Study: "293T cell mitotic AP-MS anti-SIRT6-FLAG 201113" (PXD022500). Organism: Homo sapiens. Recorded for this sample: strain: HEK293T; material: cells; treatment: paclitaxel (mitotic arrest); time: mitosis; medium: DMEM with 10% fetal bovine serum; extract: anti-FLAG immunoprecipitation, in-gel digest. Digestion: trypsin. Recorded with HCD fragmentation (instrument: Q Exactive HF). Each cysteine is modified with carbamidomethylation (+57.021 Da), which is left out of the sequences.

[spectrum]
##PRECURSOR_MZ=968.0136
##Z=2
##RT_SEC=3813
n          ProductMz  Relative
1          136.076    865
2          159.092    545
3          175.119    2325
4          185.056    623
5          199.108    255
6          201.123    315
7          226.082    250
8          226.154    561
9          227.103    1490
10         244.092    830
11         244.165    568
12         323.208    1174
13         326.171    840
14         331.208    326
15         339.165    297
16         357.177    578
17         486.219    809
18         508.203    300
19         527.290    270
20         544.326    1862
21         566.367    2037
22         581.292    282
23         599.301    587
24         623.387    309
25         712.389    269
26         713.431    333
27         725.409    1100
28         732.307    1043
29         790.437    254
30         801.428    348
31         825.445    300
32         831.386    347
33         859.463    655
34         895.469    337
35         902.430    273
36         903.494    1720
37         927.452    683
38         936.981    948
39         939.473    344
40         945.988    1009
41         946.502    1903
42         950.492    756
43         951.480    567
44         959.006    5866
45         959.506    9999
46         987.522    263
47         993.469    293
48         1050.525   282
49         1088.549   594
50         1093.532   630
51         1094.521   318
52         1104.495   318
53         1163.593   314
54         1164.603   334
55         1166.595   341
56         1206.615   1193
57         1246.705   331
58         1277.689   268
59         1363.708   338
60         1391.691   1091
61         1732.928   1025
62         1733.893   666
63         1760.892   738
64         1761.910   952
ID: unidentified
Neutral mass: 1934.013 Da